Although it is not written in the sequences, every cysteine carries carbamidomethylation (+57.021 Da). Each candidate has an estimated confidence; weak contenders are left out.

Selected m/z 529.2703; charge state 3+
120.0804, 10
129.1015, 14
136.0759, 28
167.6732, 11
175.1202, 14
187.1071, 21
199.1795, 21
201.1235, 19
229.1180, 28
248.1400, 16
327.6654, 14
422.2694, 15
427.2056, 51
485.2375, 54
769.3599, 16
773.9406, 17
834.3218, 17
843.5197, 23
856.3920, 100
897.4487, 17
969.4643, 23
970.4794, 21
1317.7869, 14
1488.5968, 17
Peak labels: 175.1202: y1+ | 427.2056: y3+ | 327.6654: y5++ | 769.3599: y6+ | 856.3920: y7+ | 969.4643: y8+ | 485.2375: y8++ | 248.1400: a2+ | 201.1235: internal-LS | 229.1180: internal-LD | 120.0804: Imm-F
Assignment: QFLDILSDNLHDR 99%
Formula: C69H108N20O23 | Calculated monoisotopic mass: 1584.7896 Da | Precursor error: -0.3 ppm | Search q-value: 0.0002 | Protein: Mitochondrial intermediate peptidase (LOC113502054, A0A7E5WEV8) | Location: 296-308 | Measured neutral mass: 1584.789 Da

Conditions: Species listed for the study: Spodoptera frugiperda and Trichoplusia ni. Recorded for this sample: strain: High Five; material: cells; extract: tryptic peptides, high pH reversed-phase prefractionated; method: MaxQuant Andromeda peak list, HCD FTMS. Protease used: trypsin. Where isotope peaks gave a fragment's charge, it was converted to its singly charged m/z.